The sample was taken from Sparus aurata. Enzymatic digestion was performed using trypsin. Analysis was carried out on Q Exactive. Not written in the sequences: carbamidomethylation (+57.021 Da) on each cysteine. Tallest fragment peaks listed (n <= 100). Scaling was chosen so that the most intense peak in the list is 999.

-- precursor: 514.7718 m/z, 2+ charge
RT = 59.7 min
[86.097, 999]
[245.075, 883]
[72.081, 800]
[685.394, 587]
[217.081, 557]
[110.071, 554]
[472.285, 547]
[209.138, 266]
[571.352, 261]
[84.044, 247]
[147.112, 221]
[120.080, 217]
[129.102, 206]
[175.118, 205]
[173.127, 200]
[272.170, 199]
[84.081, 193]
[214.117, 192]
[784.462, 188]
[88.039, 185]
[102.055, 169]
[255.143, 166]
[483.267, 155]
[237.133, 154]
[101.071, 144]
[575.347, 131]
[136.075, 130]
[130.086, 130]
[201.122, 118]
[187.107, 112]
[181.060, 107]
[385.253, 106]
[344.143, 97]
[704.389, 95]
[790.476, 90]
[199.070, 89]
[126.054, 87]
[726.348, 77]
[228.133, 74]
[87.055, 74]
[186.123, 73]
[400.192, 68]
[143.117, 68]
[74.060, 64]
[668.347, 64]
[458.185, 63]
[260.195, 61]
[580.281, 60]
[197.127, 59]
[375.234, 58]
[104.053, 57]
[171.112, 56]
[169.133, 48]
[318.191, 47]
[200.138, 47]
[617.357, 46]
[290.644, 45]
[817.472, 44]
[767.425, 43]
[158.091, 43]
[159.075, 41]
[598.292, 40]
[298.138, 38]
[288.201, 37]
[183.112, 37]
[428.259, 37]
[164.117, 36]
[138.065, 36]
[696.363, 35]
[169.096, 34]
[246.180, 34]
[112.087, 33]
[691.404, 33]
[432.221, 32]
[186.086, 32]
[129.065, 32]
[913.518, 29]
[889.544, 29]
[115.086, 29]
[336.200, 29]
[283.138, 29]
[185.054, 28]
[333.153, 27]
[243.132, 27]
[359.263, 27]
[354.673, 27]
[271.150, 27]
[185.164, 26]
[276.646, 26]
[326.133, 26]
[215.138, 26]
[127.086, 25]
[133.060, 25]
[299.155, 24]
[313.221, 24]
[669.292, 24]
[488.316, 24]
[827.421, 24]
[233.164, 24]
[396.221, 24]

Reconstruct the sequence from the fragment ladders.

The precursor has m/z 514.7718 and charge 2+, which gives a neutral mass of 1027.529 Da.

Series: y; read from: C-terminus; start: water plus a proton (19.018):
y1 175.118: +156.100 = R
y2 272.170: +97.052 = P
y3 385.253: +113.083 = L/I
y4 472.285: +87.032 = S
y5 571.352: +99.067 = V
y6 685.394: +114.042 = N
y7 784.462: +99.068 = V
Going from the last y ion to the whole peptide (MH+): 244.07 = a gap, perhaps D + E, or M(+15.99) + P

b series, N-terminal end first, starting from the mass of a proton (1.007):
b2 245.075: +244.068 = a gap, perhaps D + E
b3 344.143: +99.068 = V
b4 458.185: +114.042 = N

Reading, N- to C-terminus: [244.068 Da]VNVSLPR (unresolved stretches are given as masses). Mass does not tell L from I, so L stands for either.

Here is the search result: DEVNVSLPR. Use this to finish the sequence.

The gap of 244.068 is DE, calculated 244.070.
The peptide's calculated mass is 1027.530 Da.

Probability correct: 99%
Annotation:
  72.081 imm. V
  84.044 imm. E-H2O
  86.097 imm. L/I
  87.055 imm. N
  88.039 a1
  102.055 imm. E
  112.087 imm. R-NH3
  158.091 y1-NH3
  169.096 int. VS-H2O
  173.127 int. SL-CO
  175.118 y1
  183.112 int. SL-H2O
  186.123 int. VN-CO
  187.107 int. VS
  201.122 int. SL
  214.117 int. VN
  217.081 a2
  228.133 y4-NH3^2
  245.075 b2
  255.143 y2-NH3
  272.170 y2
  326.133 b3-H2O
  344.143 b3
  385.253 y3
  458.185 b4
  472.285 y4
  571.352 y5
  685.394 y6
  784.462 y7
Likely co-fragmented peptide: NREPTQLESLSIR, 3+, precursor 514.95. Ions: b2 271.150, y2 288.201, y3 375.234, b3 400.192, y4 488.316, y5 575.347, b5 598.292, y6 704.389, b6 726.348, y7 817.472